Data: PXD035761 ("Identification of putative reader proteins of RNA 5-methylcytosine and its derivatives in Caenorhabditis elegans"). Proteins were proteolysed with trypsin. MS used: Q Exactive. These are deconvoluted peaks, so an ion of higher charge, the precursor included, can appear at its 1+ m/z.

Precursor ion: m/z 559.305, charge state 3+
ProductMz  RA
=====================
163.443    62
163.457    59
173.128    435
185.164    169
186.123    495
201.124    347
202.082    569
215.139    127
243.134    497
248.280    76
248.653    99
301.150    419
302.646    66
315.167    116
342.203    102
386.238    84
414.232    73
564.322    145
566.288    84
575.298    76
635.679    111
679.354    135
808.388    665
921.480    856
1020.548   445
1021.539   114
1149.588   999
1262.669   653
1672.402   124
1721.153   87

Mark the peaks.
mz,ion
564.32,y(4)
679.35,y(5) +D
808.39,y(6) +E
921.48,y(7) +I
1020.55,y(8) +V
1149.59,y(9) +E
575.30,y(9)^2
1262.67,y(10) +I
201.12,b(2) +LS
315.17,b(3) +N
414.23,b(4) +V
566.29,y(9)-18^2
173.13,a(2)
386.24,a(4)
202.08,internal-SN
215.14,internal-IE-28
243.13,internal-IE
301.15,internal-SNV
342.20,internal-VIE

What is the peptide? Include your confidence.
LSNVIEVIEDNFRK
Conf.: 0.99
Other contenders: n/a